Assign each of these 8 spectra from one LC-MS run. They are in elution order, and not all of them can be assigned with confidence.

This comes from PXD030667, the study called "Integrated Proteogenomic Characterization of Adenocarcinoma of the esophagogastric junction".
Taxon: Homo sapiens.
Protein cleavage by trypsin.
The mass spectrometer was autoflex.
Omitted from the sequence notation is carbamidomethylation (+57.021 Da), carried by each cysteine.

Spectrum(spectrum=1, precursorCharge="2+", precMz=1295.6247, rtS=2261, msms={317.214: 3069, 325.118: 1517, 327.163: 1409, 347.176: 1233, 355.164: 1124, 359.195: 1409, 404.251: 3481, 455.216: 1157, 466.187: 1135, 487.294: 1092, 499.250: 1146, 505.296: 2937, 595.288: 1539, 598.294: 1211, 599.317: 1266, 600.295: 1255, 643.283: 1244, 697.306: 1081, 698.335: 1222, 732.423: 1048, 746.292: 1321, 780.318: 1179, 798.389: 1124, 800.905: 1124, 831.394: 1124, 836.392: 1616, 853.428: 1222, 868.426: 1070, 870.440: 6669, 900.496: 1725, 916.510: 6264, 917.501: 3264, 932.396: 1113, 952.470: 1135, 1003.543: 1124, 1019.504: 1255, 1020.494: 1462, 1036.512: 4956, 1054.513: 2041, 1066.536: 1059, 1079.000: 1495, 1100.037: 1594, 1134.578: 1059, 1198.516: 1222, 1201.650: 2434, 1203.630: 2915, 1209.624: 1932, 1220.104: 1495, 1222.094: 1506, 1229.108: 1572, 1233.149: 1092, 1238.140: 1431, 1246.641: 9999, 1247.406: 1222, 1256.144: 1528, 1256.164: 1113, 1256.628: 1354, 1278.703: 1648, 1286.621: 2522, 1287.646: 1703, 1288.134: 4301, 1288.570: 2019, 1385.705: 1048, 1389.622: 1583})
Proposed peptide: NTGVSPASRPS(ph)PGTPTSPSNLTSGLK
How sure: toss-up, 60%
Could also be: NTGVSPASRPSPGT(ph)PTSPSNLTSGLK (long shot, 25%)
Protein: Regulation of nuclear pre-mRNA domain-containing protein 2 (RPRD2, Q5VT52); Residues: 469-494
Peak identities for the first candidate: 317.214 is y3 | 355.164 is b4-NH3 | 359.195 is internal LTSG | 404.251 is y4 | 487.294 is y5-H2O | 505.296 is y5 | 600.295 is internal PSNLTS | 697.306 is b8-NH3 | 732.423 is y7 | 853.428 is b9-NH3 | 870.440 is b9 | 916.510 is y9 | 1003.543 is y10 | 1036.512 is b11-H3PO4 | 1066.536 is y21 2+ | 1201.650 is y12 | 1246.641 is precursor-H3PO4 2+ | 1286.621 is precursor-H2O 2+ | 1288.570 is b13 | 1389.622 is b14

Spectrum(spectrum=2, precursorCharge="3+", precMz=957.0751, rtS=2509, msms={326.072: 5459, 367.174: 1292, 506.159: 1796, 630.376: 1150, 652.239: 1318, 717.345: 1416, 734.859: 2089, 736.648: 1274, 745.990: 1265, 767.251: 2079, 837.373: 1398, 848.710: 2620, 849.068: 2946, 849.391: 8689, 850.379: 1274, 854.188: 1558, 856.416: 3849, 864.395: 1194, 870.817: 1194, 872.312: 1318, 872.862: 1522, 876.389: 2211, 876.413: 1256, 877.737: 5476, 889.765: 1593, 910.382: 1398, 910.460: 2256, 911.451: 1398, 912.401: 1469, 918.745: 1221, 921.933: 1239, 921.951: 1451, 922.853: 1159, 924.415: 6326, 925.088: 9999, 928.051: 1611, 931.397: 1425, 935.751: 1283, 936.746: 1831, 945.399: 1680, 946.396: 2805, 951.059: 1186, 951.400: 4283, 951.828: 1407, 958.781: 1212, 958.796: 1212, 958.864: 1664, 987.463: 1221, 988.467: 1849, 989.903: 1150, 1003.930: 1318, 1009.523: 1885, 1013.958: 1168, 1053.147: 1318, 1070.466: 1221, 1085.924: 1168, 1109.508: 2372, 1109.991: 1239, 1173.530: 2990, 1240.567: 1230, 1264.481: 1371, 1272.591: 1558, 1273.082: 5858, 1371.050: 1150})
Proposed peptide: SGT(ph)PTQDEMMDKPTSSSVDTM(ox)SLLSK
How sure: toss-up, 45%
Could also be: S(ph)GTPTQDEMMDKPTSSSVDTM(ox)SLLSK (toss-up, 45%)
Protein: Regulation of nuclear pre-mRNA domain-containing protein 2 (RPRD2, Q5VT52); Residues: 730-755
Peak identities for the first candidate: 326.072 is b3 | 506.159 is b5-H2O | 652.239 is b6 | 734.859 is y14 2+ | 767.251 is b7 | 856.416 is y16 2+ | 910.460 is y8 | 921.951 is y17 2+ | 924.415 is precursor-H3PO4 3+ | 931.397 is b18-H3PO4 2+ | 935.751 is precursor-CH4SO 3+ | 951.059 is precursor-H2O 3+ | 951.400 is precursor-NH3 3+ | 987.463 is y18 2+ | 1009.523 is y9 | 1109.508 is y20 2+ | 1173.530 is y21 2+ | 1272.591 is y23 2+

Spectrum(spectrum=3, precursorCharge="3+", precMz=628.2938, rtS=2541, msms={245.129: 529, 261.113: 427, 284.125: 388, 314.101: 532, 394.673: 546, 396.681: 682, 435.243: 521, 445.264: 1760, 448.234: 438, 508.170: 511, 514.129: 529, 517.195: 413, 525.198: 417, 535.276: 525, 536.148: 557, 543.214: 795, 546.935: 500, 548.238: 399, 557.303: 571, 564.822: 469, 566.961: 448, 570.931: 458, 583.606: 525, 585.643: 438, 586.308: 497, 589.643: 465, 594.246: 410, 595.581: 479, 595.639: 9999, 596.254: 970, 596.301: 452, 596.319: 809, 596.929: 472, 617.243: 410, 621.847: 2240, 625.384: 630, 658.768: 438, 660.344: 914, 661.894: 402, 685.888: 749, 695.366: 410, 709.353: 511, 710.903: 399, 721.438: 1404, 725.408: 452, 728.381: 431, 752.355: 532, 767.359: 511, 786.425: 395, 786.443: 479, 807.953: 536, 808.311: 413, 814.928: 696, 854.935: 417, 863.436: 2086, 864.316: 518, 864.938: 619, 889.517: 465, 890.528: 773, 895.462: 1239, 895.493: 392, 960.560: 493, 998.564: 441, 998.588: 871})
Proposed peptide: S(ph)SGSNQPFPIKPLSESK
How sure: toss-up, 55%
Could also be: SS(ph)GSNQPFPIKPLSESK (long shot, 30%)
Protein: Palmitoyltransferase ZDHHC20 (ZDHHC20, Q5W0Z9); Residues: 315-331
Peak identities for the first candidate: 543.214 is b6-H3PO4 | 564.822 is y10-NH3 2+ | 595.639 is precursor-H3PO4 3+ | 621.847 is y11 2+ | 660.344 is y6 | 685.888 is y12 2+ | 752.355 is b14-NH3 2+ | 786.425 is y14 2+ | 814.928 is y15 2+ | 998.588 is y9

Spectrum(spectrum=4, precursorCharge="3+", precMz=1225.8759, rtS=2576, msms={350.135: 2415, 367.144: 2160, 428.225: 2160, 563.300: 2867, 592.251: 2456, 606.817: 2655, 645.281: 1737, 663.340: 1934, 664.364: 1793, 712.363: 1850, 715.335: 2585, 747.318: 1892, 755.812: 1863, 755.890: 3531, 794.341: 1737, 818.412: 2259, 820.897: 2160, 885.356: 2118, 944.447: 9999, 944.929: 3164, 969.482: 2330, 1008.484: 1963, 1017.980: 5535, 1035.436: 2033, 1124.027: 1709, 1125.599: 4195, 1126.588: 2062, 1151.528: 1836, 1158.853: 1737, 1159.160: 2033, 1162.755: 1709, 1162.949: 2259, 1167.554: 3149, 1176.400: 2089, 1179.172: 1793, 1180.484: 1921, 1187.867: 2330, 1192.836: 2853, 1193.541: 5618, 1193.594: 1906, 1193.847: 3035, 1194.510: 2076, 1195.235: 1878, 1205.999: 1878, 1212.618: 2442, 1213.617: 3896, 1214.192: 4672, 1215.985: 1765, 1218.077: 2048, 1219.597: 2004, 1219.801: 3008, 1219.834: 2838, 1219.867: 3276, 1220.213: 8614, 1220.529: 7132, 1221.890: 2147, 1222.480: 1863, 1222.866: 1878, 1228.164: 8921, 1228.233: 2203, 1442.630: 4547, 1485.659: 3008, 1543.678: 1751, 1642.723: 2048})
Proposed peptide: DSFIENSSSNCTSGSSKPNS(ph)PSISPSILSNTEHK
How sure: toss-up, 50%
Could also be: DSFIENSSSNCTSGSSKPNSPS(ph)ISPSILSNTEHK (long shot, 30%)
Protein: Ataxin-2 (ATXN2, Q99700); Residues: 842-875
Peak identities for the first candidate: 350.135 is b3 | 563.300 is y10 2+ | 592.251 is b5 | 606.817 is y11 2+ | 715.335 is y6 | 944.447 is y17 2+ | 1008.484 is y18 2+ | 1124.027 is y21 2+ | 1125.599 is y10 | 1167.554 is y22 2+ | 1212.618 is y11 | 1218.077 is y23 2+ | 1219.867 is precursor-H2O 3+ | 1220.213 is precursor-NH3 3+ | 1485.659 is y28 2+

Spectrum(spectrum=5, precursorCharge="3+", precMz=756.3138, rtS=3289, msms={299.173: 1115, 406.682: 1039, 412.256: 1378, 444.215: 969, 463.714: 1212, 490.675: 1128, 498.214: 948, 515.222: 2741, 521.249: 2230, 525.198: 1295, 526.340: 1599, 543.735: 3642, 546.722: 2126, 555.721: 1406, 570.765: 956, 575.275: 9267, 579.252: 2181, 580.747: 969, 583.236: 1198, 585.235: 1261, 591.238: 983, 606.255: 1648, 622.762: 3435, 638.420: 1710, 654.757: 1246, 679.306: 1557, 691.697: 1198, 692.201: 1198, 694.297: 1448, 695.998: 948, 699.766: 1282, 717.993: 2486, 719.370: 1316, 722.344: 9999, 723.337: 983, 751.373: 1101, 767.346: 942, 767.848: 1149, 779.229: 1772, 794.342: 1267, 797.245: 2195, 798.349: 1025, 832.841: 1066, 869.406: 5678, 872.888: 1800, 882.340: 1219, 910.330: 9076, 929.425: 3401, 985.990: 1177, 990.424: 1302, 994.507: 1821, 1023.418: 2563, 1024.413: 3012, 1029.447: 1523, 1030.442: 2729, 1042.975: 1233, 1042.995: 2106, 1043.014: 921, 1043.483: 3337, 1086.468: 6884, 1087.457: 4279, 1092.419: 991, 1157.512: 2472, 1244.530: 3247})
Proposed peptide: SHSGS(ph)SSSLLSAGCFFGDEVR
How sure: toss-up, 40%
Could also be: SHS(ph)GSSSSLLSAGCFFGDEVR (long shot, 30%); SHSGSS(ph)SSLLSAGCFFGDEVR (long shot, 15%); S(ph)HSGSSSSLLSAGCFFGDEVR (long shot, 10%)
Protein: Tectonin beta-propeller repeat-containing protein 1 (TECPR1, Q7Z6L1); Residues: 384-404
Peak identities for the first candidate: 406.682 is b9-H3PO4 2+ | 515.222 is y8 2+ | 525.198 is b6-H3PO4 | 543.735 is y9 2+ | 546.722 is b11-H2O 2+ | 555.721 is b11 2+ | 570.765 is b13-H3PO4 2+ | 575.275 is y5 | 579.252 is y10 2+ | 591.238 is b12 2+ | 622.762 is y11 2+ | 679.306 is y12 2+ | 692.201 is b7-H2O | 699.766 is b14 2+ | 722.344 is y6 | 779.229 is b8-H2O | 797.245 is b8 | 869.406 is y7 | 910.330 is b9 | 929.425 is y18-H3PO4 2+ | 1023.418 is b10 | 1024.413 is b10 isotope | 1029.447 is y8 | 1086.468 is y9 | 1092.419 is b11-H2O | 1157.512 is y10 | 1244.530 is y11

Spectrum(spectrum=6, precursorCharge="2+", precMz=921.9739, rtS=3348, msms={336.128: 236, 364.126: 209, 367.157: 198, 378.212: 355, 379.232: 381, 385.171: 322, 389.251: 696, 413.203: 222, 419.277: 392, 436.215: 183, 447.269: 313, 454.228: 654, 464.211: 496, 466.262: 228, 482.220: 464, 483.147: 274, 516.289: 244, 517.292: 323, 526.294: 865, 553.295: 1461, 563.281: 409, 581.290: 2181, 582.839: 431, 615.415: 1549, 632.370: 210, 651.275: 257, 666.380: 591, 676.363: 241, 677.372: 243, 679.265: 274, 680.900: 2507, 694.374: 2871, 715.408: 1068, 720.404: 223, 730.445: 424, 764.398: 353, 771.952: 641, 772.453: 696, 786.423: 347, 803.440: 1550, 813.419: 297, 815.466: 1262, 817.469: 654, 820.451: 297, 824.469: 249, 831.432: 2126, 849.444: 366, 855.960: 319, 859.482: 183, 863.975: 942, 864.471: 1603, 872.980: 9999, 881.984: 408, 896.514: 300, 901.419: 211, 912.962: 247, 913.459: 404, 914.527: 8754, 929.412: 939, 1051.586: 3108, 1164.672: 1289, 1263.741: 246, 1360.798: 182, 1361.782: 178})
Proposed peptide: DSLS(ph)PVLHPSDLILTR
How sure: near certain, 99%
Theoretical neutral mass: 1841.9288 Da; Error: +2.4 ppm; Protein: GPN-loop GTPase 1 (GPN1, Q9HCN4); Residues: 311-326
Peak identities: 364.126 is internal S(ph)PV | 385.171 is b4-H3PO4 | 389.251 is y3 | 413.203 is internal PSDL | 447.269 is internal PVLH | 482.220 is b5-H3PO4 | 483.147 is b4 | 517.292 is y9-H2O 2+ | 526.294 is y9 2+ | 581.290 is b6-H3PO4 | 582.839 is y10 2+ | 615.415 is y5 | 632.370 is y11 2+ | 651.275 is a6 | 679.265 is b6 | 680.900 is y12 2+ | 694.374 is b7-H3PO4 | 715.408 is y13-H3PO4 2+ | 730.445 is y6 | 764.398 is y13 2+ | 771.952 is y14-H3PO4 2+ | 772.453 is y14-H3PO4 2+ isotope | 815.466 is y15-H3PO4 2+ | 817.469 is y7 | 831.432 is b8-H3PO4 | 872.980 is precursor-H3PO4 2+ | 896.514 is y8-H2O | 901.419 is a8 | 912.962 is precursor-H2O 2+ | 913.459 is precursor-NH3 2+ | 914.527 is y8 | 929.412 is b8 | 1051.586 is y9 | 1164.672 is y10 | 1263.741 is y11 | 1360.798 is y12

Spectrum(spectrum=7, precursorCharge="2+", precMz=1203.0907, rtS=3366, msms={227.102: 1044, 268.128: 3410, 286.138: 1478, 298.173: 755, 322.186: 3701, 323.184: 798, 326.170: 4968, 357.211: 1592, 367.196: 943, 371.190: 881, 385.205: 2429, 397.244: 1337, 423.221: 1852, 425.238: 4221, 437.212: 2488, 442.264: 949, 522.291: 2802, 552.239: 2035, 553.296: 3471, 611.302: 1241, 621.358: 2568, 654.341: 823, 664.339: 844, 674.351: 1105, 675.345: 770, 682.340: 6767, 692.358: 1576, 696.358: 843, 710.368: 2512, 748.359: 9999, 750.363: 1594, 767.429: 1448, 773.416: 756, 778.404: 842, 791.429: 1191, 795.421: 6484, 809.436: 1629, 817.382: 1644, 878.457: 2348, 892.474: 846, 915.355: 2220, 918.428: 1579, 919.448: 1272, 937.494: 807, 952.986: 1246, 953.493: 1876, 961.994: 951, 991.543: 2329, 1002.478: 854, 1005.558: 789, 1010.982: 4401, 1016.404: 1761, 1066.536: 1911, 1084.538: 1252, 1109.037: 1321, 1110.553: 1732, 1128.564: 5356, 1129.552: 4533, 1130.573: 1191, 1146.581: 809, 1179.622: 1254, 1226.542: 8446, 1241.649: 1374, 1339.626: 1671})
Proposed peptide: STPVPEVVQELPLTS(ph)PVDDFR
How sure: near certain, 99%
Theoretical neutral mass: 2404.1563 Da; Error: +4.4 ppm; Protein: Occludin (OCLN, Q16625); Residues: 344-364
Peak identities: 227.102 is internal PE | 268.128 is b3-H2O | 286.138 is b3 | 298.173 is internal TPV | 322.186 is y2 | 326.170 is internal VPE | 357.211 is a4 | 367.196 is b4-H2O | 371.190 is internal QEL | 385.205 is b4 | 423.221 is internal PVPE | 425.238 is internal VPEV | 437.212 is y3 | 522.291 is internal PVPEV | 552.239 is y4 | 553.296 is internal PEVVQ | 611.302 is b6 | 621.358 is internal PVPEVV | 682.340 is internal PEVVQE | 692.358 is b7-H2O | 710.368 is b7 | 748.359 is y6 | 791.429 is b8-H2O | 809.436 is b8 | 817.382 is y7-H3PO4 | 915.355 is y7 | 918.428 is y8-H3PO4 | 937.494 is b9 | 961.994 is y17-H3PO4 2+ | 1010.982 is y17 2+ | 1016.404 is y8 | 1066.536 is b10 | 1109.037 is y19 2+ | 1128.564 is y10-H3PO4 | 1179.622 is b11 | 1226.542 is y10 | 1241.649 is y11-H3PO4 | 1339.626 is y11

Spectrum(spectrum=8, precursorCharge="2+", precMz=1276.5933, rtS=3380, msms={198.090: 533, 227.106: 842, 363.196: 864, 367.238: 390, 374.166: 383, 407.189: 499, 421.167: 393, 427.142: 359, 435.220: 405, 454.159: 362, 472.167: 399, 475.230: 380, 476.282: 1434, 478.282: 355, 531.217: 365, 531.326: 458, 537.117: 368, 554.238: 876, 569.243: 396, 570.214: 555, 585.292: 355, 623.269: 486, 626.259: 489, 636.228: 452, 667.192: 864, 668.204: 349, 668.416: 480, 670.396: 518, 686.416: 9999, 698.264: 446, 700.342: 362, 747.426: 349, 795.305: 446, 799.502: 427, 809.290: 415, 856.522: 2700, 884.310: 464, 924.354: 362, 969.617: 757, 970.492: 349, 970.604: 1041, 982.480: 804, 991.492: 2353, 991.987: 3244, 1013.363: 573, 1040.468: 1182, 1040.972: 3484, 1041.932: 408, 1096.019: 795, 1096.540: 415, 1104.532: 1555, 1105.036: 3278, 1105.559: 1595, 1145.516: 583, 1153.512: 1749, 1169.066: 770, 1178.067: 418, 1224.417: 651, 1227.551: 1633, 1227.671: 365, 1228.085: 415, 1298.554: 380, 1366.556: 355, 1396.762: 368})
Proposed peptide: VFPEPTES(ph)GDEGEELGLPLLSTR
How sure: likely, 65%
Could also be: VFPEPT(ph)ESGDEGEELGLPLLSTR (long shot, 25%)
Protein: Telomerase Cajal body protein 1 (WRAP53, Q9BUR4); Residues: 484-506
Peak identities for the first candidate: 363.196 is y3 | 374.166 is internal FPE | 476.282 is y4 | 667.192 is internal PTES(ph)GD | 668.416 is y6-H2O | 686.416 is y6 | 799.502 is y7 | 856.522 is y8 | 969.617 is y9 | 991.492 is y19-H3PO4 2+ | 991.987 is y19-H3PO4 2+ isotope | 1040.468 is y19 2+ | 1104.532 is y21-H3PO4 2+ | 1105.036 is y21-H3PO4 2+ isotope | 1153.512 is y21 2+ | 1178.067 is y22-H3PO4 2+ | 1227.671 is y11